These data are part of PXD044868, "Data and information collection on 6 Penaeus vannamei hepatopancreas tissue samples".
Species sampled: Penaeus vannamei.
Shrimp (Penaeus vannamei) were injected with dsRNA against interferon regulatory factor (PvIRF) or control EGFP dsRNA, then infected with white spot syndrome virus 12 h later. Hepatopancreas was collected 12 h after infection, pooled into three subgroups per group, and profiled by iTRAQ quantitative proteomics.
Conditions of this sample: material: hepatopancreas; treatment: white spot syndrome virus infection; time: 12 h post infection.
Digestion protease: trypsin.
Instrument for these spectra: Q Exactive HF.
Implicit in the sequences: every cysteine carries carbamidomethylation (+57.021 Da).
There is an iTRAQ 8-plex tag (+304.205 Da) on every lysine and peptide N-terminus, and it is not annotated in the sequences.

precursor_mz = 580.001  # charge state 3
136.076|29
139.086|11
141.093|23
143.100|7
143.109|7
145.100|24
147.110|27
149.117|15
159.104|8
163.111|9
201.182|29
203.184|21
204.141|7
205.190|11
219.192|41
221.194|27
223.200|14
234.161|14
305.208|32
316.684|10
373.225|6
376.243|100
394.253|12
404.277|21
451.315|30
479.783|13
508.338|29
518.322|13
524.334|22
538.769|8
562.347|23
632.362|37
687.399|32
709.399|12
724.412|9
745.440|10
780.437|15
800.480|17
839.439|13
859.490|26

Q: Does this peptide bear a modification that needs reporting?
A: No, none to report.

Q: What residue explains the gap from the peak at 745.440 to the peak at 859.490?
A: The spacing of 114.050 matches asparagine (N), whose residue mass is 114.043.

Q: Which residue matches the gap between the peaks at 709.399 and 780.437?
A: Gap 71.038: alanine (A), residue mass 71.037.

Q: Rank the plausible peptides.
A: VNNLNVAEEK
Match probability: 99%

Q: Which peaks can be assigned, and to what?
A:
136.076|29 ?
139.086|11 ?
141.093|23 ?
143.100|7 ?
143.109|7 ?
145.100|24 ?
147.110|27 ?
149.117|15 ?
159.104|8 ?
163.111|9 ?
201.182|29 ?
203.184|21 ?
204.141|7 ?
205.190|11 ?
219.192|41 ?
221.194|27 ?
223.200|14 ?
234.161|14 ?
305.208|32 ?
316.684|10 ?
373.225|6 ?
376.243|100 ?
394.253|12 ?
404.277|21 b1
451.315|30 y1
479.783|13 ?
508.338|29 ?
518.322|13 b2
524.334|22 ?
538.769|8 ?
562.347|23 y2-H2O
632.362|37 b3
687.399|32 ?
709.399|12 y3
724.412|9 ?
745.440|10 b4
780.437|15 y4
800.480|17 ?
839.439|13 ?
859.490|26 b5